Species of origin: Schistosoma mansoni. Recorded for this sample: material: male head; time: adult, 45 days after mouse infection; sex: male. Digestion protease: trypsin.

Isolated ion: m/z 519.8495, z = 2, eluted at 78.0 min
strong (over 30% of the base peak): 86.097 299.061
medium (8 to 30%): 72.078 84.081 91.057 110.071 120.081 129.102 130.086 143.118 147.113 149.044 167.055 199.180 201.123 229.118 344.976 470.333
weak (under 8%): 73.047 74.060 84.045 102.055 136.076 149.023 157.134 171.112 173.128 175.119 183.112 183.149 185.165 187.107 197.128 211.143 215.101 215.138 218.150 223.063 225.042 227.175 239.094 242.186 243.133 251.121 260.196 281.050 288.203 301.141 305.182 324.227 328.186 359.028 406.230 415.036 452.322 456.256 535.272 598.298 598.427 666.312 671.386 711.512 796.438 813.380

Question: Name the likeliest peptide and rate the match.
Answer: LDVIKPLLK (confidence 0.99)

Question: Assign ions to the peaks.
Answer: y1+ +K (147.11), y2+ +L (260.20), y4+ +PL (470.33), y5+ +K (598.43), y6+ +I (711.51), b2+ +LD (229.12), b3+ +V (328.19), y1-H2O+ (129.10), y1-NH3+ (130.09), y2-H2O+ (242.19), y4-H2O+ (452.32), a2+ (201.12), int(PLL) (324.23), immonium K-NH3 (84.08), immonium L/I (86.10)
Likely also present: LLFMETSAK (2+, m/z 520.28): y2+ (218.15), b2+ (227.18), y3+ (305.18), y4+ (406.23), y5+ (535.27), y6+ (666.31), y7+ (813.38)